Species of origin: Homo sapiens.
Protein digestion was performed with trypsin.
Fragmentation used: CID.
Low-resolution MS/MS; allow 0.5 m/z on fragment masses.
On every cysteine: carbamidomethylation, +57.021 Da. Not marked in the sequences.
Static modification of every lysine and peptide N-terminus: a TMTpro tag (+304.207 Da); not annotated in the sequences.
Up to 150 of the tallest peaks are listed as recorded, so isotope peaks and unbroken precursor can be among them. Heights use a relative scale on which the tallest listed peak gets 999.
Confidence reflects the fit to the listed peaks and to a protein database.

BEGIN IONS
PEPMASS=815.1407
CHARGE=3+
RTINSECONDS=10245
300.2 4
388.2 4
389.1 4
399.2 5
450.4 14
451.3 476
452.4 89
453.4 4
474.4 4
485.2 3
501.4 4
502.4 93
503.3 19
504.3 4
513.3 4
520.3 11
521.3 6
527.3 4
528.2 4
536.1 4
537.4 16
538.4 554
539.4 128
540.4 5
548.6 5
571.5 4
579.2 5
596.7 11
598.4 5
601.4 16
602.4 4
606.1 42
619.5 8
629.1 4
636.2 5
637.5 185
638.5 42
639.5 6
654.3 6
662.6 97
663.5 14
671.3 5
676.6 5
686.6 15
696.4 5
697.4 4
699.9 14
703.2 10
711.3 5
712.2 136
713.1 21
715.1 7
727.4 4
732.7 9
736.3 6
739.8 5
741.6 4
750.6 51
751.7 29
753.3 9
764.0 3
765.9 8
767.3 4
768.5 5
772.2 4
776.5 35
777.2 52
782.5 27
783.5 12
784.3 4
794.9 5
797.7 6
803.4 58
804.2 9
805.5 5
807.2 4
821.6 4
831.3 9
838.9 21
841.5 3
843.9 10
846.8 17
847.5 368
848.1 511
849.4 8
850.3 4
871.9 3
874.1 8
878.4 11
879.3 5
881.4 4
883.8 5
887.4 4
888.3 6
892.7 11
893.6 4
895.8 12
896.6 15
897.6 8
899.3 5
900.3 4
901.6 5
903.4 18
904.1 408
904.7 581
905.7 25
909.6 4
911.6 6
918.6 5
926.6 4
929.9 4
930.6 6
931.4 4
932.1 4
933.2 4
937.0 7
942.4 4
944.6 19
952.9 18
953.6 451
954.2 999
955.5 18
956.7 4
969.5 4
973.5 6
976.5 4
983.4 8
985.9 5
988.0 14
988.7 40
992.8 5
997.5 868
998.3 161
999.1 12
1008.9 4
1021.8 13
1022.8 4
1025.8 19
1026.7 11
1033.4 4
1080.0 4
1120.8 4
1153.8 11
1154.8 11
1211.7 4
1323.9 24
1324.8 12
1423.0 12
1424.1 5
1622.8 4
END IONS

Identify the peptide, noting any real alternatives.
1) YDSLLEQGLVEAALVSK (confidence 0.99)

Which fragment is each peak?
y1 (451.3); y2 (538.4); y3 (637.5); y4 (750.6); b8(2+) (606.1); b9 (1323.9); b9(2+) (662.6); b10(2+) (712.2); b11(2+) (776.5); b13(2+) (847.5); b14(2+) (904.1); b15(2+) (953.6); b16(2+) (997.5); y7-18(2+) (502.4); y1 13C (452.4); y2 13C (539.4); y3 13C (638.5); y4 13C (751.7); b9 13C (1324.8)

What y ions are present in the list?
y1, y2, y3 and y4.

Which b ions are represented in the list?
b8, b9, b10, b11, b13, b14, b15 and b16.

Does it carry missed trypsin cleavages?
There are none.